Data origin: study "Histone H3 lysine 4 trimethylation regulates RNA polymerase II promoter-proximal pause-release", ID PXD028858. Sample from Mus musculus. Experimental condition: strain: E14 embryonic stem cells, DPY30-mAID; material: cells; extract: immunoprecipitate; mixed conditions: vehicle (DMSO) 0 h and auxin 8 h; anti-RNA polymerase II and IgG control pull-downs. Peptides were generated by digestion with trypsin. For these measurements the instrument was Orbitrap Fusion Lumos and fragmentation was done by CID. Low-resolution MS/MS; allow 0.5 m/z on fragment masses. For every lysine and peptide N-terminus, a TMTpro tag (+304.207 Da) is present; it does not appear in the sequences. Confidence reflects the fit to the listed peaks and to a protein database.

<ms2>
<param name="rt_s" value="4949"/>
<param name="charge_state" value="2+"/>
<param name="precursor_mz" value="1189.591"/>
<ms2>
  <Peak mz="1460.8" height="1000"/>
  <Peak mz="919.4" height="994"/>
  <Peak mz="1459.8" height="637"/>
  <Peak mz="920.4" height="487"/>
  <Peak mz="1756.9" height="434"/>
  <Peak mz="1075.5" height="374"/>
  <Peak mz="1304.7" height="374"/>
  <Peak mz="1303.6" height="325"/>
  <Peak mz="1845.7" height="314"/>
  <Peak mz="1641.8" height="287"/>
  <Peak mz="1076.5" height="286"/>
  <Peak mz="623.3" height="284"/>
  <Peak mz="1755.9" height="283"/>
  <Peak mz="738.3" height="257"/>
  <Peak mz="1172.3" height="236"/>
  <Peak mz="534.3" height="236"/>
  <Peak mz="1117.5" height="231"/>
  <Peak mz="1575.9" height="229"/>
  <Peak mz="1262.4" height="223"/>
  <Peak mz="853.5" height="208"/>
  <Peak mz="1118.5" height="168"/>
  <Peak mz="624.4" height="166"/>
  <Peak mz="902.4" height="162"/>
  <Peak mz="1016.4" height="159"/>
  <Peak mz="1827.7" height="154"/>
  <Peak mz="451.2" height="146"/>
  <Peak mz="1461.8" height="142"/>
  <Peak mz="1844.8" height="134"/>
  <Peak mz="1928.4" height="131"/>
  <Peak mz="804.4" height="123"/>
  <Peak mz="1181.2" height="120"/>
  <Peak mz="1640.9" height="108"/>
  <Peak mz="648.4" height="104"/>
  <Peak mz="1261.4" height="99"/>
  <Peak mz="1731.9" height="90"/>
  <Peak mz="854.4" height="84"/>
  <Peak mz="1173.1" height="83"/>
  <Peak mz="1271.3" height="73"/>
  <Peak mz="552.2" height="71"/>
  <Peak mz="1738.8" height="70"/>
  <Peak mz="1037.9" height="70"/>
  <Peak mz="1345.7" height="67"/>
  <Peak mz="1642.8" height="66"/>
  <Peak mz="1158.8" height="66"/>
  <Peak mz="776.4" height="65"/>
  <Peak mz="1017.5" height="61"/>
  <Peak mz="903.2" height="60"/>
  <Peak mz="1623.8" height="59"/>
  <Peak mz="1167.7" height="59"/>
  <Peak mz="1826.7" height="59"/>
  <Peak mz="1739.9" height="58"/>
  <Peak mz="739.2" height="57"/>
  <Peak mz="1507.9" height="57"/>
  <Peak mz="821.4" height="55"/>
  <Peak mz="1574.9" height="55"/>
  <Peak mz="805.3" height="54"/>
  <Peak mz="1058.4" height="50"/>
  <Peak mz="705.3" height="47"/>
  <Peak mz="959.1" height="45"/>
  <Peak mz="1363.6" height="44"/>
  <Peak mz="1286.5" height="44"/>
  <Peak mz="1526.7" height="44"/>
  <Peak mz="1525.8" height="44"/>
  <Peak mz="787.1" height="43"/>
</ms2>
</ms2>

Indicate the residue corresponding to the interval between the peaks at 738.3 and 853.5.
The gap equals 115.2 and corresponds to aspartate (D), which has a residue mass of 115.0.

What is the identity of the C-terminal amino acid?
Lysine (K).

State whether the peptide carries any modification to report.
No, nothing to report.

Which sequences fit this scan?
NDNGVDGVWTYDDATK
How sure: firm, 99%

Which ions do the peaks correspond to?
919.4 b(6)
1459.8 y(10)
920.4 b(6) isotope
1075.5 b(8)
1303.6 y(8)
1076.5 b(8) isotope
623.3 y(3)
1755.9 b(13)
738.3 y(4)
534.3 b(2)
1117.5 y(7)
853.5 y(5)
1118.5 y(7) isotope
902.4 b(6)-NH3
1016.4 y(6)
451.2 y(1)
1844.8 y(14)
804.4 b(5)
1640.9 b(12)
648.4 b(3)
854.4 y(5) isotope
552.2 y(2)
1738.8 b(13)-NH3
1345.7 b(10)-NH3
776.4 a(5)
1017.5 y(6) isotope
903.2 b(6)-NH3 isotope
1623.8 b(12)-NH3
1826.7 b(14)
1739.9 b(13)-NH3 isotope
739.2 y(4) isotope
805.3 b(5) isotope
1058.4 b(8)-NH3
705.3 b(4)
1526.7 b(11) isotope
1525.8 b(11)